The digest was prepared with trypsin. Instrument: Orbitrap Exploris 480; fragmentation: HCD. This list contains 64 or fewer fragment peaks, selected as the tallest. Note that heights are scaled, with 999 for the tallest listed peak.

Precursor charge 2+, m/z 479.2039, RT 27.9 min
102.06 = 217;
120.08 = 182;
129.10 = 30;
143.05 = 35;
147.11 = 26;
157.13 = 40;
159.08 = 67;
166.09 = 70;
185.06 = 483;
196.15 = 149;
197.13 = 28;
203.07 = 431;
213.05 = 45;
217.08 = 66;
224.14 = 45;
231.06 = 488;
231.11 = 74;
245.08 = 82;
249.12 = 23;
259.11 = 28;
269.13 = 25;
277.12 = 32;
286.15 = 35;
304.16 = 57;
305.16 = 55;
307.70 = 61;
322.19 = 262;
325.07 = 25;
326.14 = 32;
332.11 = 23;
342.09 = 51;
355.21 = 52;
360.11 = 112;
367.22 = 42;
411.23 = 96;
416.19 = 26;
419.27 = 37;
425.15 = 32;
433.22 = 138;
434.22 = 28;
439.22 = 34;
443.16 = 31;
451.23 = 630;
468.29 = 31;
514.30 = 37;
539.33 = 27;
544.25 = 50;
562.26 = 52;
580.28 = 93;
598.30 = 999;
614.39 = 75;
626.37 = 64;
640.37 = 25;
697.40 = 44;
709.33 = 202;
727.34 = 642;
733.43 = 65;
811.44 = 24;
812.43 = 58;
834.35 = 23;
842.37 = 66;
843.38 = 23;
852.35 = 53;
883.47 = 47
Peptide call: DDEFERF (99%)
Modifications: none; Theoretical neutral mass: 956.3876 Da; Mass error: +5.9 ppm; Cleavages seen: 6 of 6; Protein match: Chemotaxis protein (C3Y92_12585, A0A4P6HLF4); Observed mass: 956.393 Da; Order not shown by the fragments: none
Labelled peaks: [(102.06, "Imm-E"), (120.08, "Imm-F"), (166.09, "y1"), (203.07, "a2"), (213.05, "b2-H2O"), (217.08, "int DE-CO"), (231.06, "b2"), (245.08, "int DE"), (249.12, "int EF-CO"), (259.11, "int EF-H2O"), (277.12, "int EF"), (286.15, "int ER"), (305.16, "y2-NH3"), (322.19, "y2"), (332.11, "a3"), (342.09, "b3-H2O"), (360.11, "b3"), (433.22, "y3-H2O"), (451.23, "y3"), (562.26, "int EFER"), (598.30, "y4"), (709.33, "y5-H2O"), (727.34, "y5"), (842.37, "y6")]